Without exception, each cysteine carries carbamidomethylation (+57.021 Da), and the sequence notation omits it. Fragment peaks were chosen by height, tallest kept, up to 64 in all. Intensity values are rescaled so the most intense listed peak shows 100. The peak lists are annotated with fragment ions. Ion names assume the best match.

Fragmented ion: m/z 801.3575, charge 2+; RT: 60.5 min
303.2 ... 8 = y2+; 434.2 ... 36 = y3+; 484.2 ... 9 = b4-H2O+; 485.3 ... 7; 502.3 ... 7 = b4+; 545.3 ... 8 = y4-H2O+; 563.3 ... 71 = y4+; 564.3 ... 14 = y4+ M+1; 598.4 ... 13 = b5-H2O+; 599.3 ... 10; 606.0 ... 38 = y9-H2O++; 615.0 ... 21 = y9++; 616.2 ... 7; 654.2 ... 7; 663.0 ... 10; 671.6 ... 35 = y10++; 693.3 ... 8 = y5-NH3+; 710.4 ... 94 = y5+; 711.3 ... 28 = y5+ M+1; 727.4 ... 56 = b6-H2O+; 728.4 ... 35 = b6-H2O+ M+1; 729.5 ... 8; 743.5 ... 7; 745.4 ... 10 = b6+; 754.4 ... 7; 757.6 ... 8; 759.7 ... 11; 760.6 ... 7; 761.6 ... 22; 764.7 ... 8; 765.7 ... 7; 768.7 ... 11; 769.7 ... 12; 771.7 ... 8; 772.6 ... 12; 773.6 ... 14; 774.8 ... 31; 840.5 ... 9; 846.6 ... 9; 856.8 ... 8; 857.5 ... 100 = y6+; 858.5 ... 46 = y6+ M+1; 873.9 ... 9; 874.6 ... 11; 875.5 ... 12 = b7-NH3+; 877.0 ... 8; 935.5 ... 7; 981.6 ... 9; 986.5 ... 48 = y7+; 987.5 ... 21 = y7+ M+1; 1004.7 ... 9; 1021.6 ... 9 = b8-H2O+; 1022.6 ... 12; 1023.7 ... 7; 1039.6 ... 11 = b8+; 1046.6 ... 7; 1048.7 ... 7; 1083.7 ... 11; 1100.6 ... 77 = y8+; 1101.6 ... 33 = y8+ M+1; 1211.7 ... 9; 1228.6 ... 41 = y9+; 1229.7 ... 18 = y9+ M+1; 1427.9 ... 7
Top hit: EMIQNEFFEMQR
How sure: near certain
Calculated mass: 1600.7014 Da | Precursor mass error: -0.6 ppm | Explained intensity: 72% | Observed mass: 1600.700 Da

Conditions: Cleavage enzyme: trypsin. Fragment tolerance: 0.5 m/z.